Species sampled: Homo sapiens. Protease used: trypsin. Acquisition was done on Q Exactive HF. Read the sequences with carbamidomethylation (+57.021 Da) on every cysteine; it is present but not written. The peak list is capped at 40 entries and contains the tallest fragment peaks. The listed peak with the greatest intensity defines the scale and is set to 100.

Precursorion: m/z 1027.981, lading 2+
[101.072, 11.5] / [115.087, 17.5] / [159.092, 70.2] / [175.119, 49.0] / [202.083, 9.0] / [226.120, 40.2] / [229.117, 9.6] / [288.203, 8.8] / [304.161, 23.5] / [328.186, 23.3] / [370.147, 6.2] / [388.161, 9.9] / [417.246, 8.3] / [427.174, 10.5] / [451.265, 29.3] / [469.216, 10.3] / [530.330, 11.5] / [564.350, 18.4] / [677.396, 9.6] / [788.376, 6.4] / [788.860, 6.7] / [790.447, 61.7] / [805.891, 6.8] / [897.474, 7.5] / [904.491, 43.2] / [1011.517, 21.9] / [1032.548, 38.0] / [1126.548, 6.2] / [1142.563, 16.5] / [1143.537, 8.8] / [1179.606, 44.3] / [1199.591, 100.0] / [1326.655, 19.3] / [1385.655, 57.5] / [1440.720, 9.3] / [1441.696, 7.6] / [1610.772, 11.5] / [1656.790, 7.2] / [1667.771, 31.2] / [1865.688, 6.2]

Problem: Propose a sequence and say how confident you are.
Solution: NSWGPQWGMNGYFLIER
Reliability: 99%

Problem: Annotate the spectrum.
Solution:
imm Q 101.072
imm W 159.092
y1 175.119
b2 202.083
int(PQ) 226.120
y2 304.161
b3-H2O 370.147
b3 388.161
y3 417.246
b4-H2O 427.174
int(WGPQ) 469.216
y4 530.330
y5 677.396
y13++ 805.891
y7 897.474
y8 1011.517
y9 1142.563
y10 1199.591
y11 1385.655
y13 1610.772
y14 1667.771
Another precursor seems to contribute: LDVATDNFFQNPELYIR, charge 2, m/z 1028.02; its peaks: b2 229.117, y2 288.203, b3 328.186, y3 451.265, y4 564.350, y6 790.447, y7 904.491, y8 1032.548, y9 1179.606, y11 1440.720, y13 1656.790